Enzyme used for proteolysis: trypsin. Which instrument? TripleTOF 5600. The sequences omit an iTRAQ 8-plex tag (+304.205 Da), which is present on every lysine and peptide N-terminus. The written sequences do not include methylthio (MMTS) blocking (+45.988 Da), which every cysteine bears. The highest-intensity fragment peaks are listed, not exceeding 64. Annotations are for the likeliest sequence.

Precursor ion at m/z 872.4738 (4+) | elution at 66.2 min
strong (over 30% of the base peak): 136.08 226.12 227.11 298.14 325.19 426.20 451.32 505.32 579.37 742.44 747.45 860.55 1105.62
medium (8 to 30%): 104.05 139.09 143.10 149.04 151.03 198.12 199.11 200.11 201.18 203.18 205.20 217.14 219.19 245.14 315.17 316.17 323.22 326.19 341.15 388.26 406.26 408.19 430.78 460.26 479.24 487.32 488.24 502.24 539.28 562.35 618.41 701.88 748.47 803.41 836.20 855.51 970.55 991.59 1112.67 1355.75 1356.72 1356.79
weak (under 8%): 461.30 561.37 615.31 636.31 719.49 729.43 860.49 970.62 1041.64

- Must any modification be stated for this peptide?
  None to report.

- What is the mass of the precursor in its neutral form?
  3485.866 Da, found by subtracting 1.00728 from the m/z and multiplying the difference by 4.

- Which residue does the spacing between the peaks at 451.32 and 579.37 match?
  Observed 128.05, residue mass 128.06, matched to glutamine (Q).

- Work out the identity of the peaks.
  104.05 imm M, 136.08 imm Y, 198.12 int PQ-CO, 226.12 int PQ, 298.14 int PEA, 406.26 b1+, 408.19 int YPF, 426.20 int PEAQ, 451.32 y1+, 487.32 b2-H2O+, 505.32 b2+, 539.28 int PEAQL, 561.37 y2-H2O+, 562.35 y2-NH3+, 579.37 y2+, 615.31 int PFAADL, 618.41 b3+, 729.43 b4-H2O+, 742.44 y3+, 747.45 b4+, 855.51 y4+, 860.55 b5+, 970.55 y5+, 991.59 b6+, 1105.62 b7+, 1356.72 y9+

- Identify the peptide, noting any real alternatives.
  1. TVLELMNPEAQLPQVYPFAADLYQK	secure, 99%

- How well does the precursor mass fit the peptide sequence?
  Error in ppm: -2.0 (calculated m/z 872.4755).

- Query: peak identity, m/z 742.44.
  The peak at m/z 742.44 is assigned to y3+, which represents the last 3 residues (YQK), charge 1+.